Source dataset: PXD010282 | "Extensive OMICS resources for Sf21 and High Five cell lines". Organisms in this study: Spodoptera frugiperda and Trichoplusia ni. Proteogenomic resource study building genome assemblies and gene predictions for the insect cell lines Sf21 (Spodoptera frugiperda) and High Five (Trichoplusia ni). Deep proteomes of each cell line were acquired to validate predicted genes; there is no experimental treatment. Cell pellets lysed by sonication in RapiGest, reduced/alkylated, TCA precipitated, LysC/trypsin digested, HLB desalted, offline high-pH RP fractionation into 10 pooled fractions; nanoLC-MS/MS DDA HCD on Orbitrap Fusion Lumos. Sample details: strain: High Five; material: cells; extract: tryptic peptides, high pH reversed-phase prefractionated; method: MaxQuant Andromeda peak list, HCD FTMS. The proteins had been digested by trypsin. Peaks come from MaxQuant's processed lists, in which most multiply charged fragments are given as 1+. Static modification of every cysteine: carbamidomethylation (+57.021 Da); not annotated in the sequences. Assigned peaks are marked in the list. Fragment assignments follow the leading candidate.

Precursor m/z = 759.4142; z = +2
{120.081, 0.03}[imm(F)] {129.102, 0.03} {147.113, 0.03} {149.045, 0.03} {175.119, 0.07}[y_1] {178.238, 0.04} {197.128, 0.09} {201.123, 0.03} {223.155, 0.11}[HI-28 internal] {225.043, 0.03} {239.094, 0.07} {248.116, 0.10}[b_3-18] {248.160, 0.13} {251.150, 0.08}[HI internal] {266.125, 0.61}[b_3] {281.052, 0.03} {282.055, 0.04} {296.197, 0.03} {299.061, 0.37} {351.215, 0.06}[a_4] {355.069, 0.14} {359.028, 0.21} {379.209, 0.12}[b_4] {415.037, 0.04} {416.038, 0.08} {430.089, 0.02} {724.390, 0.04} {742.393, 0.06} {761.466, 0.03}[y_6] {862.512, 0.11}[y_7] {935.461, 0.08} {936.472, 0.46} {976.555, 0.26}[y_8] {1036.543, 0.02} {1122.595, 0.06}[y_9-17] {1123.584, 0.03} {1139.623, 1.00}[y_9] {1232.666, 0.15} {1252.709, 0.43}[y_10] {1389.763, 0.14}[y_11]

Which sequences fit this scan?
GAHIYNTLVNFIR (99%)

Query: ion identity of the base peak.
m/z 1139.623 is due to y_9, that is, the last 9 residues (YNTLVNFIR), charge 1+.

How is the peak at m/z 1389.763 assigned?
m/z 1389.763 is identified as y_11, representing the last 11 residues (HIYNTLVNFIR), charge 1+.

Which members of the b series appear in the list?
b3 and b4.

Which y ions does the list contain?
y1, y6, y7, y8, y9, y10 and y11.